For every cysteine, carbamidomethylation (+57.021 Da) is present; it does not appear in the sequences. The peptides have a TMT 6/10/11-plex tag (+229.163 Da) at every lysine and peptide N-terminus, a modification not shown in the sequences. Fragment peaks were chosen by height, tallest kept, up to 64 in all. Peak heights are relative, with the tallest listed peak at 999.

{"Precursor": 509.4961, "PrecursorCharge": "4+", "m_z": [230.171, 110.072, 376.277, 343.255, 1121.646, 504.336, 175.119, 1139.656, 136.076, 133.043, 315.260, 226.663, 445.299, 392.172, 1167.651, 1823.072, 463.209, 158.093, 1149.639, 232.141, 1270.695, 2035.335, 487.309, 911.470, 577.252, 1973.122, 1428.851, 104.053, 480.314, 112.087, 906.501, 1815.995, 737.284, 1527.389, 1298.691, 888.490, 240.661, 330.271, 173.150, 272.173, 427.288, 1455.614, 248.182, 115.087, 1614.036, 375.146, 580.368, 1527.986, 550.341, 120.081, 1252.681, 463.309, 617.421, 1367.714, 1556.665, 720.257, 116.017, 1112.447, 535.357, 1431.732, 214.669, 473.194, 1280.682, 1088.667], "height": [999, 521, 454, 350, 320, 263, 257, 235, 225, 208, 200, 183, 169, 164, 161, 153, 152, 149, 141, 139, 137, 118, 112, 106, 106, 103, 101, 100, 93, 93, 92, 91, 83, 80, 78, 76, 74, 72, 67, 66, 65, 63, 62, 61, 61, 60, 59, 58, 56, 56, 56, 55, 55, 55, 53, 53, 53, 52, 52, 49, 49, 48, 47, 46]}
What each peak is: 104.053 imm M, 110.072 imm H, 112.087 imm R-NH3, 120.081 imm F, 133.043 imm C(cam), 158.093 y1-NH3, 175.119 y1, 230.171 cleaved tag, 232.141 y2, 240.661 b2++, 315.260 a1, 343.255 b1, 375.146 y3-NH3, 392.172 y3, 463.209 y4, 480.314 b2, 577.252 y5, 720.257 y6-NH3, 737.284 y6, 906.501 b6-NH3, 1112.447 y9, 1139.656 a8, 1149.639 b8-H2O, 1167.651 b8, 1270.695 a9, 1280.682 b9-H2O, 1298.691 b9
Plausible peptides:
- IHTGERPFMCNACGR, 99%
Modifications: only the fixed ones | Precursor error: +0.2 ppm | Taxon: Homo sapiens | Stretches of unproven order: T3-R6, P7-F8

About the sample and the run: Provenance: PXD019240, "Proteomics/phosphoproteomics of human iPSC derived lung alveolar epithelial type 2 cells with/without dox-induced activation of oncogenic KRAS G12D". Biological source: Homo sapiens. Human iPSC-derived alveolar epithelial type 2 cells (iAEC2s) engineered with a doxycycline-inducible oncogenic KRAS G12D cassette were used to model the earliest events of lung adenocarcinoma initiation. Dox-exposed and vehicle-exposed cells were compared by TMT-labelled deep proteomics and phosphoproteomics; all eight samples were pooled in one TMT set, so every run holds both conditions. Sample conditions: strain: iPSC line with NKX2-1 GFP and SFTPC tdTomato reporters; material: iPSC-derived alveolar epithelial type 2 cells; genotype: doxycycline-inducible KRAS G12D in AAVS1; extract: whole proteome; tmt mix: doxycycline vs vehicle. Peptides were produced with trypsin as the protease. Instrument: Q Exactive HF-X. These are deconvoluted peaks, so an ion of higher charge, the precursor included, can appear at its 1+ m/z.